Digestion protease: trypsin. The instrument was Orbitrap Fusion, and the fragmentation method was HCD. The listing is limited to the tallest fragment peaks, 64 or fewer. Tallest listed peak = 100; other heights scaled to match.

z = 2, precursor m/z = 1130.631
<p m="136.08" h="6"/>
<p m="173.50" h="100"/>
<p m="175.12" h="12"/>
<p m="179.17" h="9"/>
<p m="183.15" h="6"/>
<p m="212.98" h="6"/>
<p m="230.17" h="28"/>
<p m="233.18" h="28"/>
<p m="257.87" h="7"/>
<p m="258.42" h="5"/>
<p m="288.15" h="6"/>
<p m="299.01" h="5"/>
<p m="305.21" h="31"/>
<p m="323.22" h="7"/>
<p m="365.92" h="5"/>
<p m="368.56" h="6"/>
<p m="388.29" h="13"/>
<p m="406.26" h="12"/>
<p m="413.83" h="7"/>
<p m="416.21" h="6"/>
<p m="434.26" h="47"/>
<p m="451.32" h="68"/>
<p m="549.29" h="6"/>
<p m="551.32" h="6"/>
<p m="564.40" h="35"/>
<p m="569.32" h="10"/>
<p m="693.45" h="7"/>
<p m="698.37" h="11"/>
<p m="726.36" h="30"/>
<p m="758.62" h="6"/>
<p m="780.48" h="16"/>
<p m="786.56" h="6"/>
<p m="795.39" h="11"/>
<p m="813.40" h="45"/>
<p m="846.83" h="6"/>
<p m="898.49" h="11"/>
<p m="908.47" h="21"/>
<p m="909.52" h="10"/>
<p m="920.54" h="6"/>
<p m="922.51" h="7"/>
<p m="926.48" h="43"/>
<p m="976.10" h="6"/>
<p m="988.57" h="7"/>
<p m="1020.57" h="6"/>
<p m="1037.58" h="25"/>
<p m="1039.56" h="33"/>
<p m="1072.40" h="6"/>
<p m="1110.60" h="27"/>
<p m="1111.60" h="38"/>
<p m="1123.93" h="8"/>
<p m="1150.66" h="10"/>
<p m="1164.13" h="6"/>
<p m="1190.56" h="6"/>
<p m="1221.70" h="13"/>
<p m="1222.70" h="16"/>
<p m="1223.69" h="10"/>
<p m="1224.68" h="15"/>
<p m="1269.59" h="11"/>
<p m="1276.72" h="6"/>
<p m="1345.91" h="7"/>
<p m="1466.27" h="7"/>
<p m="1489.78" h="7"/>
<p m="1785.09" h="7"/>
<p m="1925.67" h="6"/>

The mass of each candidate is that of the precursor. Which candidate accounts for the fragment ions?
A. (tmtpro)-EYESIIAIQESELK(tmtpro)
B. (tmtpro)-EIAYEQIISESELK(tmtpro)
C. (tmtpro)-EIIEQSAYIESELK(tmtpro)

The answer is A, (tmtpro)-EYESIIAIQESELK(tmtpro). Matched b and y ions per candidate: 15 for A, 7 for B and 6 for C.

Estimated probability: 99%
Explained peaks: Imm-Y (136.08), whole tag (305.21), a1 (406.26), b1 (434.26), y1 (451.32), y2 (564.40), a2 (569.32), y3 (693.45), a3 (698.37), b3 (726.36), y4 (780.48), b4-H2O (795.39), b4 (813.40), a5 (898.49), b5-H2O (908.47), y5 (909.52), b5 (926.48), y6 (1037.58), b6 (1039.56), b7 (1110.60), y7 (1150.66), y8 (1221.70), y8 M+1 (1222.70), b8 (1223.69)